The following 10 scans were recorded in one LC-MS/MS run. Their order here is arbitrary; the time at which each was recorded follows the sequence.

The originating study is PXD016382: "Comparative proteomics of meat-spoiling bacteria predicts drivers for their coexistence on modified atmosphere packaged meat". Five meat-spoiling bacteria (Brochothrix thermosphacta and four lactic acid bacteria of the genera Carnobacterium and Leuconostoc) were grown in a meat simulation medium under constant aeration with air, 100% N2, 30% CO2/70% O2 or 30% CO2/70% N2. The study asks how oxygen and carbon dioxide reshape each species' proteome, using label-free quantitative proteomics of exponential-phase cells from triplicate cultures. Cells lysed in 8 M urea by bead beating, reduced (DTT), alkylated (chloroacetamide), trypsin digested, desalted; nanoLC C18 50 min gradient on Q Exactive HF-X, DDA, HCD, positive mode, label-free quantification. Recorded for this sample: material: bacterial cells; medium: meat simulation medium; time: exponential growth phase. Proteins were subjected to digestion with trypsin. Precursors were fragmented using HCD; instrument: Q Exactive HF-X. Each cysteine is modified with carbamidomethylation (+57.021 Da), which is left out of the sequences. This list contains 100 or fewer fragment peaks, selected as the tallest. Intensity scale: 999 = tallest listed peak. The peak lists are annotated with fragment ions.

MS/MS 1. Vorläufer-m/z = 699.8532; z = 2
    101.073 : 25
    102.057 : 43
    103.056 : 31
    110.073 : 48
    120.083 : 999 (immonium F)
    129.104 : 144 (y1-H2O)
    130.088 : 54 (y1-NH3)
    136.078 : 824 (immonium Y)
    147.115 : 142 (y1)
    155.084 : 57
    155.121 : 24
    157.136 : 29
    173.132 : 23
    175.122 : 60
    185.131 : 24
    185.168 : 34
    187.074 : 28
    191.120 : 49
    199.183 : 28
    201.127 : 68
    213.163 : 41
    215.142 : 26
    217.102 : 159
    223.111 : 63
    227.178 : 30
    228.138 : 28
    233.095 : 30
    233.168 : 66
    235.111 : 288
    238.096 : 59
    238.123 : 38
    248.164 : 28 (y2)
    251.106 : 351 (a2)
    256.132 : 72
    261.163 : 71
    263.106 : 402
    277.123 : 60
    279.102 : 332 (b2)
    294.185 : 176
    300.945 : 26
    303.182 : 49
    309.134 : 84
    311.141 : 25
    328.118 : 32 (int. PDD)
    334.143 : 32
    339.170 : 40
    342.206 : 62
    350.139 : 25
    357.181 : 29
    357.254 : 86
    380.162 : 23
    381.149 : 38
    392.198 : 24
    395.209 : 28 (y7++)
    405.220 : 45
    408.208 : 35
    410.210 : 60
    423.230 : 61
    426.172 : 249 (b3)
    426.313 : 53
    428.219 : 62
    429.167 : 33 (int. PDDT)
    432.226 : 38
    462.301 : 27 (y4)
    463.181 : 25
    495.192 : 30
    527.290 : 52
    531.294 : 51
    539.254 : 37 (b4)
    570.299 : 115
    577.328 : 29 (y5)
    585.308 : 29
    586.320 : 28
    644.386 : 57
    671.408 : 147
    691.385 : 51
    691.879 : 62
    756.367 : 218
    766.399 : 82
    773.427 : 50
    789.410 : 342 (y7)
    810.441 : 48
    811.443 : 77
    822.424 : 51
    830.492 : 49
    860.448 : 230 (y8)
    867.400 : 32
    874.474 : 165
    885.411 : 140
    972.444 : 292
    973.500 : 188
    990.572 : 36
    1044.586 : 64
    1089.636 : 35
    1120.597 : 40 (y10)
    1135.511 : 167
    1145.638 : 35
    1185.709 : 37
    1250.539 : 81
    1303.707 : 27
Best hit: DYFLAPDDTITK [very high]
Likely also present: FDYSEGEFEFK [z=2] - 263.106 (b2) | 294.185 (y2) | 423.230 (y3) | 570.299 (y4) | 756.367 (y6) | 885.411 (y7) | 972.444 (y8) | 1135.511 (y9) | 1250.539 (y10)
Eluted at 51.0 min

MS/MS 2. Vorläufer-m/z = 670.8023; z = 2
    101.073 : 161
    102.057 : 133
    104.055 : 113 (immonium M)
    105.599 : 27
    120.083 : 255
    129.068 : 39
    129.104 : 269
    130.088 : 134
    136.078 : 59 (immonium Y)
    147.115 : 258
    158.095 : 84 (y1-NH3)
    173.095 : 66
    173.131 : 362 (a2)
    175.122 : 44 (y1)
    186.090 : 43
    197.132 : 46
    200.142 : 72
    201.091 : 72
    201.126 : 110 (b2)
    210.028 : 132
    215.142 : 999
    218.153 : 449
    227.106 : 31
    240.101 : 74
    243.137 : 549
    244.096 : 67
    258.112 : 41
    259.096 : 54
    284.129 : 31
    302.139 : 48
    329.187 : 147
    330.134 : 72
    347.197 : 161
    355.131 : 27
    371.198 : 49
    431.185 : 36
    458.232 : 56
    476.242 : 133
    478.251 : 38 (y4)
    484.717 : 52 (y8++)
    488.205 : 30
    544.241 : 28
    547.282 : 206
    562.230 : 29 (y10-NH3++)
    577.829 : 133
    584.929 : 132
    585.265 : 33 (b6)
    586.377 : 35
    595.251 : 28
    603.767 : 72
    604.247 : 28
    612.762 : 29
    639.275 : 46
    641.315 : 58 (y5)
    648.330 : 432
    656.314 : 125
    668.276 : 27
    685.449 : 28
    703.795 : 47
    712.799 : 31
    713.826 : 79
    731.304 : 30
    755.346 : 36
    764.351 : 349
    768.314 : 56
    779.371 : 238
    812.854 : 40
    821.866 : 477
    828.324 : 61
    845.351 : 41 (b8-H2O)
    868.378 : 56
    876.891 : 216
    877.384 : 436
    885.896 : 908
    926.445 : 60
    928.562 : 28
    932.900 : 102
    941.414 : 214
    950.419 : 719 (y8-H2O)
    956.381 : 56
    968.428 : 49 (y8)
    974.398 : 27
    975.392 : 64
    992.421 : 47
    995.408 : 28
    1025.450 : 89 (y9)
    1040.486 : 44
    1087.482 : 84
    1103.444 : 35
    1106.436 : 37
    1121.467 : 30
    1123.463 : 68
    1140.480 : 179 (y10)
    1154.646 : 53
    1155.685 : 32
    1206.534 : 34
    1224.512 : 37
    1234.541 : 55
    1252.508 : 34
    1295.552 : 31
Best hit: TVDGPDDYATMR [very high]
Likely also present: IEQDTDRDNFMTAEEAK [z=3] - 147.115 (y1) | 218.153 (y2) | 243.137 (b2) | 347.197 (y3) | 371.198 (b3) | 476.242 (y4) | 547.282 (y5) | 648.330 (y6) | 779.371 (y7) | 926.445 (y8) | 1040.486 (y9) | 1087.482 (b9)
Eluted at 37.0 min

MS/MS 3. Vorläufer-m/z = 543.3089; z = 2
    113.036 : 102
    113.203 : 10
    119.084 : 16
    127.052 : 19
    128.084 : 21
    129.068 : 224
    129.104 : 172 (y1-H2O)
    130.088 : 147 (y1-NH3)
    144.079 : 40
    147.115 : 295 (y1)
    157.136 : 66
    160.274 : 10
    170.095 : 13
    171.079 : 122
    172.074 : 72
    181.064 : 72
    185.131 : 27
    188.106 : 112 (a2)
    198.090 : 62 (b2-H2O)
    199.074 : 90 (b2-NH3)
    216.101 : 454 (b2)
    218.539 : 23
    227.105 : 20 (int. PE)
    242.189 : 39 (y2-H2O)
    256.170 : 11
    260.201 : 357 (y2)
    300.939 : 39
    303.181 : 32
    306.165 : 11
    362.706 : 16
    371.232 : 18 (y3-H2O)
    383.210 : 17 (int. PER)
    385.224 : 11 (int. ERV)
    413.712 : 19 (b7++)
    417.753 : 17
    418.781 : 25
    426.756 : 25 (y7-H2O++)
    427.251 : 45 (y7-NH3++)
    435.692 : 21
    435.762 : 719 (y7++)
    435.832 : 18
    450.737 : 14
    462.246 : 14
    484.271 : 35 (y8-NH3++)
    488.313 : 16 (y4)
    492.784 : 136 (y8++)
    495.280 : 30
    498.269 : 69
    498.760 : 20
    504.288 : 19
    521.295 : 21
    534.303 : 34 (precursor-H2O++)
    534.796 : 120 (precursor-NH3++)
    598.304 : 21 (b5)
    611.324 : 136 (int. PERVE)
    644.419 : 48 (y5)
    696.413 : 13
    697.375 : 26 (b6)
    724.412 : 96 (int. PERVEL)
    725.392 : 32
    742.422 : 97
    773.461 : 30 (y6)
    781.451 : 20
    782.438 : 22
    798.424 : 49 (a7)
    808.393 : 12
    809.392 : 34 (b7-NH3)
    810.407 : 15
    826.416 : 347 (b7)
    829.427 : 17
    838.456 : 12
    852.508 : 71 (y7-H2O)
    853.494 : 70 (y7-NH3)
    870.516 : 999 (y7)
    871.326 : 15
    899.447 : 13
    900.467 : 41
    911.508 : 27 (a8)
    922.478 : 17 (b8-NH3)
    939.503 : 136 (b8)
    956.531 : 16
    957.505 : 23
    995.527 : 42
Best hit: TNPERVELK [very high]
Eluted at 28.4 min

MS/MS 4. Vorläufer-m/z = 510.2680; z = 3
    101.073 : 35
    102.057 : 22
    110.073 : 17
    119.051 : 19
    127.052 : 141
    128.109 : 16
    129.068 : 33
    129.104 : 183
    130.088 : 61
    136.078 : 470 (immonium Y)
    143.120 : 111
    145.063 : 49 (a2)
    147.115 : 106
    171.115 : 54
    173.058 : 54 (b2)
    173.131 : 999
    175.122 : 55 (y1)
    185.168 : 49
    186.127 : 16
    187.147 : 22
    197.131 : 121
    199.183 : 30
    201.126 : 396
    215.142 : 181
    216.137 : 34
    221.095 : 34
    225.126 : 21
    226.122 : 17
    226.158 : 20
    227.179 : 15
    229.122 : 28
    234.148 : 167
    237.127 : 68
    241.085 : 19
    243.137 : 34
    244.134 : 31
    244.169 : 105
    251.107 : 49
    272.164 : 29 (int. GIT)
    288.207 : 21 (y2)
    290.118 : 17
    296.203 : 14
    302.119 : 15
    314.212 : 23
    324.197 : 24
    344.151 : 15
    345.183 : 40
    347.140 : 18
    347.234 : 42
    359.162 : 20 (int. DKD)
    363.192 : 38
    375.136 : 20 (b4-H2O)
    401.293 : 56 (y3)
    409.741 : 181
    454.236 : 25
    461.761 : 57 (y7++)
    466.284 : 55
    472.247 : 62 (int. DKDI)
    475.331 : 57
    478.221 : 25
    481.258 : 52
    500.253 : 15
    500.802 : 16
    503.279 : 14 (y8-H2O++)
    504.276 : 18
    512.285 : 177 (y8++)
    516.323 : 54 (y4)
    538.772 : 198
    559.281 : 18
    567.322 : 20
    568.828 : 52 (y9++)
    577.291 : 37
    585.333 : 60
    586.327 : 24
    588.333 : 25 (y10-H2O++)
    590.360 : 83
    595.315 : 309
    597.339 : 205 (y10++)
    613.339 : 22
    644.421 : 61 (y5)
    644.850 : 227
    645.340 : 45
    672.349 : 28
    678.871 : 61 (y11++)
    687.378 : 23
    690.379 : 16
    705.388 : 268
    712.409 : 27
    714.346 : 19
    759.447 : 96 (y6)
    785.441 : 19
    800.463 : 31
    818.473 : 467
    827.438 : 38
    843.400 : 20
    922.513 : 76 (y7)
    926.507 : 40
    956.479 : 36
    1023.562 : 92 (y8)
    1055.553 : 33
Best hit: GDYGITYDKDILR [very high]
Eluted at 45.0 min

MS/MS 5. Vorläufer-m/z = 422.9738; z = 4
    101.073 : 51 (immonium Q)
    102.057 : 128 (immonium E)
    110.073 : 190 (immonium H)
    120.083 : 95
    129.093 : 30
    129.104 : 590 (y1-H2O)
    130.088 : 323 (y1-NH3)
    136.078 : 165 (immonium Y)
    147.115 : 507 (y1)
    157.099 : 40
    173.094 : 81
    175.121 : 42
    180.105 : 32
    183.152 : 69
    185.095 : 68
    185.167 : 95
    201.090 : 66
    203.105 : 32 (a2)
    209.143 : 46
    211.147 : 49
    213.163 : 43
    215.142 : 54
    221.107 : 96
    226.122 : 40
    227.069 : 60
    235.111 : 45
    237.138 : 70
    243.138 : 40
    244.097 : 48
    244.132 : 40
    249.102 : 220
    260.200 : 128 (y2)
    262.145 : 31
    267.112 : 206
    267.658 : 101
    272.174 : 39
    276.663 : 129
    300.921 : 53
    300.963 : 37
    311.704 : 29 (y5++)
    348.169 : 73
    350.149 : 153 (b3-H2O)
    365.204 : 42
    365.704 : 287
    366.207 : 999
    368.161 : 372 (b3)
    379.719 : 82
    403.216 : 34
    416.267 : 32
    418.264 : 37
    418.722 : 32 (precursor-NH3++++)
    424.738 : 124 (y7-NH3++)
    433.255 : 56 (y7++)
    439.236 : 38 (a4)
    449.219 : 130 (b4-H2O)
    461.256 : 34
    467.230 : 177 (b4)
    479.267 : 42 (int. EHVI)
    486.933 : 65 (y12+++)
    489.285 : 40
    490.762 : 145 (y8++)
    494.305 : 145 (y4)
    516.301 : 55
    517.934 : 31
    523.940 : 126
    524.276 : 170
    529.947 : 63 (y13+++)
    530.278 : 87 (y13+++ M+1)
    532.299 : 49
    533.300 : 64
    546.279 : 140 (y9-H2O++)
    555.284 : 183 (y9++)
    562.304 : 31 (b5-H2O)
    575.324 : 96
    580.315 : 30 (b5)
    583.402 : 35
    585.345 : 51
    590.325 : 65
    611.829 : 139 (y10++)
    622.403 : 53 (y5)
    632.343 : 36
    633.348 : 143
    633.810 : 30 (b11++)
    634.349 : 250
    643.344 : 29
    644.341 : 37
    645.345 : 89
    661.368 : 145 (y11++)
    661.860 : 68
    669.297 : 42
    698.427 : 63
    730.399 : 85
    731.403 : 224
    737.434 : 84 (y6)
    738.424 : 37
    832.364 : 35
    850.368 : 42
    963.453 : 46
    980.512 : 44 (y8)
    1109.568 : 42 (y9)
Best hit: TEHVIEDQDKAYLK [very high]
Eluted at 33.0 min

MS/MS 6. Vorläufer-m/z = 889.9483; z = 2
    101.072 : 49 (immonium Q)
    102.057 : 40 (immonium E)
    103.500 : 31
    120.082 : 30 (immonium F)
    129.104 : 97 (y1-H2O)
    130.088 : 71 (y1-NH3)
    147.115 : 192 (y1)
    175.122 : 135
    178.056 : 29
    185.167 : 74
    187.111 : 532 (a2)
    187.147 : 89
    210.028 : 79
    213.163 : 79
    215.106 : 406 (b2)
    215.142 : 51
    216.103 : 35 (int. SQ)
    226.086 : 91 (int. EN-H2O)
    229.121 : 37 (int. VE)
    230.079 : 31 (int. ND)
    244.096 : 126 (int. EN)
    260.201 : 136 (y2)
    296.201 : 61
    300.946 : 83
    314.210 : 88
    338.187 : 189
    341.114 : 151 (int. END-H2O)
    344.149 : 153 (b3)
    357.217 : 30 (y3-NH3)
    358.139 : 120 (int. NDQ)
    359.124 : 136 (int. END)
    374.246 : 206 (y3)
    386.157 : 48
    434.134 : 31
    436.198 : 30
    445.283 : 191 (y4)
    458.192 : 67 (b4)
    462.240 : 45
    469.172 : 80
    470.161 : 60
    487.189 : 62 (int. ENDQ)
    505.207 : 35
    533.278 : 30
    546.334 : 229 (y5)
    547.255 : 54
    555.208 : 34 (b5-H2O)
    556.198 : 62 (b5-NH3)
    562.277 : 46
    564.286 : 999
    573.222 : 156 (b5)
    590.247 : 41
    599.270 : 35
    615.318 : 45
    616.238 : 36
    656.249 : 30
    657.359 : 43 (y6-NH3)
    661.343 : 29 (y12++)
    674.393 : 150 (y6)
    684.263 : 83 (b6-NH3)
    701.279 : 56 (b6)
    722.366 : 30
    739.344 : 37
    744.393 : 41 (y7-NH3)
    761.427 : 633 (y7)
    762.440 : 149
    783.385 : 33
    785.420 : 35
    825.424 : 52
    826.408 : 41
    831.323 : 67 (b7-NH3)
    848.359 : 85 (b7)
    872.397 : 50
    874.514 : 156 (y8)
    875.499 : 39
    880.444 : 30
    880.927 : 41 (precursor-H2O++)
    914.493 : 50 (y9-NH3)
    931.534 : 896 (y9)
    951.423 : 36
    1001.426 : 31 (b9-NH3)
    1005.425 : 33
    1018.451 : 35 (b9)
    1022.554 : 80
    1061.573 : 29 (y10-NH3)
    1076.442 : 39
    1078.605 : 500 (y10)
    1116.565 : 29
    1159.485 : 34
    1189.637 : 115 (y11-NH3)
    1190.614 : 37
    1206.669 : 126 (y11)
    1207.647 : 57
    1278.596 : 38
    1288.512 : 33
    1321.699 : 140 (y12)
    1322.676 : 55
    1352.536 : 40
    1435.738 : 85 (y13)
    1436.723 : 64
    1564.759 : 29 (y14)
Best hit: DVENDQFGLSQTANIK [very high]
Eluted at 46.1 min

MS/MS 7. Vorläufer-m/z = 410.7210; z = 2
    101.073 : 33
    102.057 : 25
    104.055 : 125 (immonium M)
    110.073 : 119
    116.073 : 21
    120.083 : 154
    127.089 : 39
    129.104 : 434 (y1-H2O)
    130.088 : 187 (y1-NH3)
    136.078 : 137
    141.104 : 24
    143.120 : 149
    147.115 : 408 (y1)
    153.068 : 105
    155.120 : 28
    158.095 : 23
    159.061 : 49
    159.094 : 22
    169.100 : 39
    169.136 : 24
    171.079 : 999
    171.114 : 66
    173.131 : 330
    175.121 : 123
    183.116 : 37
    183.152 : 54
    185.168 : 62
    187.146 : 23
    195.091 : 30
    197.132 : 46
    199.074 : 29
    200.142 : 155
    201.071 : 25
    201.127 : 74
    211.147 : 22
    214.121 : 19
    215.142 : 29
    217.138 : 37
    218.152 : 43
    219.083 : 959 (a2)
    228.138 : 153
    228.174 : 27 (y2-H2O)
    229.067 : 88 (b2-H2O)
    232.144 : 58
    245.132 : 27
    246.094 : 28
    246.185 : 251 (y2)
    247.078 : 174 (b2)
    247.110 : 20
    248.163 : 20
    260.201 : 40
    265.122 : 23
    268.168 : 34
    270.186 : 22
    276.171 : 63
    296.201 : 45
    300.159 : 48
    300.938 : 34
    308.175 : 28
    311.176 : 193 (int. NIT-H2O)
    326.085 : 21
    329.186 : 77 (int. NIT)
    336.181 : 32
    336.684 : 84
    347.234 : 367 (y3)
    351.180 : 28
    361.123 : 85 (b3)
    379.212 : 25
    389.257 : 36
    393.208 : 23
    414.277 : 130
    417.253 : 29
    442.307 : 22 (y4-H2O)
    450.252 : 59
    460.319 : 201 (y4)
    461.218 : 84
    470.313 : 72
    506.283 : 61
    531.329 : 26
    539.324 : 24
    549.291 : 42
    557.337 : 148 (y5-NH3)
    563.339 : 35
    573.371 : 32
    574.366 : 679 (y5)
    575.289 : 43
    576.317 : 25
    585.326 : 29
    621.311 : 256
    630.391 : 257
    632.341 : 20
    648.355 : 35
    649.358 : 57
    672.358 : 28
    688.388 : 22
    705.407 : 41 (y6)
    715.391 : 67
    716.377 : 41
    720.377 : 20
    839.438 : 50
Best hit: DMNITVK [very high]
Eluted at 37.0 min

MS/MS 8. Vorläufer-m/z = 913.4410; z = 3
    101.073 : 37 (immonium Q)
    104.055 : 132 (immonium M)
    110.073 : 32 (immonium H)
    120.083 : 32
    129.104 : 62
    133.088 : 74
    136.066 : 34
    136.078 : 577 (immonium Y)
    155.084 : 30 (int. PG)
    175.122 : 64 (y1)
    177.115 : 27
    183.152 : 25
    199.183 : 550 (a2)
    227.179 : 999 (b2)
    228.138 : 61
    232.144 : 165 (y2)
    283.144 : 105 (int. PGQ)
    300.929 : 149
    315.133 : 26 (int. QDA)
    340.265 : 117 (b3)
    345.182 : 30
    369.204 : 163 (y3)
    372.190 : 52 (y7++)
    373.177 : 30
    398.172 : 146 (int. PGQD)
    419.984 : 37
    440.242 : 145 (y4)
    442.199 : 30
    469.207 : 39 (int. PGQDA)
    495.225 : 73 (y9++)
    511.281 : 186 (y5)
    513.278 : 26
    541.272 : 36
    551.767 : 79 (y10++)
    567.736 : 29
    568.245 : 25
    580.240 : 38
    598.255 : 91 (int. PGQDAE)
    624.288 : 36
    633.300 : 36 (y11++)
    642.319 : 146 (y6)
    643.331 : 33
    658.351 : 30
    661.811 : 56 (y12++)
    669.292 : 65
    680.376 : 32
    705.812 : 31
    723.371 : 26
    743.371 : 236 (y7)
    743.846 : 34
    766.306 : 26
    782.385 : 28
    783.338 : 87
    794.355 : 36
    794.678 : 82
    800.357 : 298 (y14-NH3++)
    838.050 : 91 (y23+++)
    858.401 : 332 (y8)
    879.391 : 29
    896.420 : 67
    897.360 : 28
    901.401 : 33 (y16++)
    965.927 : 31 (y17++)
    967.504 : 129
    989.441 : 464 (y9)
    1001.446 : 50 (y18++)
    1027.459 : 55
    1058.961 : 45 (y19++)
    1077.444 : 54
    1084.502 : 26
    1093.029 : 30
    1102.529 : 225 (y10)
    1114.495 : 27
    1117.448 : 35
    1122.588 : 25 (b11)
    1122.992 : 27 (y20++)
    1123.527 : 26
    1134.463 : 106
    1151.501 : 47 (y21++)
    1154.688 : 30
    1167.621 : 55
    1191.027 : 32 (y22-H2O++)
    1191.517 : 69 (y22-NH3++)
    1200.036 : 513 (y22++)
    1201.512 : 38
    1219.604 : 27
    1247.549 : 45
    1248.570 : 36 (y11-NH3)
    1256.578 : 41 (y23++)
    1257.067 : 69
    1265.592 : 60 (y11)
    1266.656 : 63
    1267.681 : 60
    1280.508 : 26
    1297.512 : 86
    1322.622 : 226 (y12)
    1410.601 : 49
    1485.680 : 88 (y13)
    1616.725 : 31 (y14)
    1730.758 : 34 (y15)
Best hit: LILPGQDAEANMYGYLMDTMAAHGR [very high]
Eluted at 62.6 min

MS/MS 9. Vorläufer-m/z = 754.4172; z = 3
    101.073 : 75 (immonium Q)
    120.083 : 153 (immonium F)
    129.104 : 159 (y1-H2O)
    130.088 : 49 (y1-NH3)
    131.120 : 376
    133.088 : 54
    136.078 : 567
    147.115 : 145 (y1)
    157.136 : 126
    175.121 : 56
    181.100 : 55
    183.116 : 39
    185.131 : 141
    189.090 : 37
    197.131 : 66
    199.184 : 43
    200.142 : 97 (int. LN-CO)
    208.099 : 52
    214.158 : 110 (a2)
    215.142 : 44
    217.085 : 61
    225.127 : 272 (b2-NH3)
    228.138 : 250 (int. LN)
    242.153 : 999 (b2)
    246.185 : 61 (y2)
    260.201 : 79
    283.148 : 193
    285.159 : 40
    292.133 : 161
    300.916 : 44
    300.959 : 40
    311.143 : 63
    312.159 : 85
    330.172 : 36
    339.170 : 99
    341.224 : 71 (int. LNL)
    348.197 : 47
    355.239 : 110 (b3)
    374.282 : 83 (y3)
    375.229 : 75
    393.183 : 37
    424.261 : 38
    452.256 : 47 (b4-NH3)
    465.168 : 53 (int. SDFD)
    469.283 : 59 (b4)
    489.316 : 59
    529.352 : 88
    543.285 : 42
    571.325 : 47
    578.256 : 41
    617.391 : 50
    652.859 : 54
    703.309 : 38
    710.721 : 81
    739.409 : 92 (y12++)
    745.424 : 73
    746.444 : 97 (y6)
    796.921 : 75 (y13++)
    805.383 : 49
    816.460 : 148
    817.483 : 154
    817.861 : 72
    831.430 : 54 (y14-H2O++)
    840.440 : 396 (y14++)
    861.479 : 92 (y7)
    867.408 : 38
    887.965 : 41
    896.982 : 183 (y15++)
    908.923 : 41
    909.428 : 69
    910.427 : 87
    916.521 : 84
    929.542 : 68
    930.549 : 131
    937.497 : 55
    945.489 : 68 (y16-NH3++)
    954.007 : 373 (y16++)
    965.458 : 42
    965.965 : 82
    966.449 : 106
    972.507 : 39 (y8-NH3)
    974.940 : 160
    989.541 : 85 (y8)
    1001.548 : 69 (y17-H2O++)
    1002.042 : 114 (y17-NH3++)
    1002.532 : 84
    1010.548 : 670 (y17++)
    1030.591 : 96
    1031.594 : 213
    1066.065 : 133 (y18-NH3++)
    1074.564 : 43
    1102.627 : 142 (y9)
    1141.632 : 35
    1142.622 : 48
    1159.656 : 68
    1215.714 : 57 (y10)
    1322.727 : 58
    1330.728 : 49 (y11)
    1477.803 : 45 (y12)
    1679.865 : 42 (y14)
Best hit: IQLNLSDFDILQDEKDKVK [very high]
Likely also present: ALYQTIAEQIDLK [z=2] - 185.131 (b2) | 260.201 (y2) | 348.197 (b3) | 375.229 (y3) | 745.424 (y6) | 816.460 (y7) | 929.542 (y8) | 1030.591 (y9)
Eluted at 56.2 min

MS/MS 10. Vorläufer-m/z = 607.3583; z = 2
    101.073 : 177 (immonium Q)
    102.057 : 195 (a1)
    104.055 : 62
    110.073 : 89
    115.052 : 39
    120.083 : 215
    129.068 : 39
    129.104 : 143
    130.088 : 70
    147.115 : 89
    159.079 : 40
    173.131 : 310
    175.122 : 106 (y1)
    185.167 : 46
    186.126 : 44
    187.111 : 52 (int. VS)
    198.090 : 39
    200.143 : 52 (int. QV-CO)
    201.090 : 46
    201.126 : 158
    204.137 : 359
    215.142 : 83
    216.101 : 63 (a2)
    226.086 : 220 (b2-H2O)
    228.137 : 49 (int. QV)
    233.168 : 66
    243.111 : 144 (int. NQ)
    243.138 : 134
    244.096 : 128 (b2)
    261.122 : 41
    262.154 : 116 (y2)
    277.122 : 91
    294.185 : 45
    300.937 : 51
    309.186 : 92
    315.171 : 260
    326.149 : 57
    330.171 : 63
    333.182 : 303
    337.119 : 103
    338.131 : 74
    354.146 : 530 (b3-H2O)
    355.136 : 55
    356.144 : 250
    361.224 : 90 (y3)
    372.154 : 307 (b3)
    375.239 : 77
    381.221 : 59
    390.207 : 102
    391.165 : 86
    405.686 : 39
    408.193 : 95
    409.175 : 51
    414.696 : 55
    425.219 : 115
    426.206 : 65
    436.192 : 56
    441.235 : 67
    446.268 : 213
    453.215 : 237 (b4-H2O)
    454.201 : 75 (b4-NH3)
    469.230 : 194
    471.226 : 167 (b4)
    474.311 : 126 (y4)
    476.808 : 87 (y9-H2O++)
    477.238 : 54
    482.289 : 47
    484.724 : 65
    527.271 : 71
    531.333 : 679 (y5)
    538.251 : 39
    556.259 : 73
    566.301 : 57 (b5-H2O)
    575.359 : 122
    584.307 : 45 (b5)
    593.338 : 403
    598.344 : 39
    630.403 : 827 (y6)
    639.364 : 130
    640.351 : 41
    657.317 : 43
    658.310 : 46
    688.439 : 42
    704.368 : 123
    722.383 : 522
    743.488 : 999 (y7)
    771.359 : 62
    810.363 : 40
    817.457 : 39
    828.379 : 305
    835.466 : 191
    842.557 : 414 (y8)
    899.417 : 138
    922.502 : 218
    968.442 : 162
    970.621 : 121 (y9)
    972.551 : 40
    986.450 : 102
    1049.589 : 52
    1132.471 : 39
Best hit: ENQVIVGLVSR [very high]
Likely also present: MSHISTGGGASLEFIEGK [z=3] - 147.115 (y1) | 204.137 (y2) | 333.182 (y3) | 356.144 (b3) | 446.268 (y4) | 469.230 (b4) | 556.259 (b5) | 593.338 (y5) | 722.383 (y6) | 771.359 (b8) | 828.379 (b9) | 835.466 (y7) | 899.417 (b10) | 922.502 (y8) | 986.450 (b11)
Eluted at 47.5 min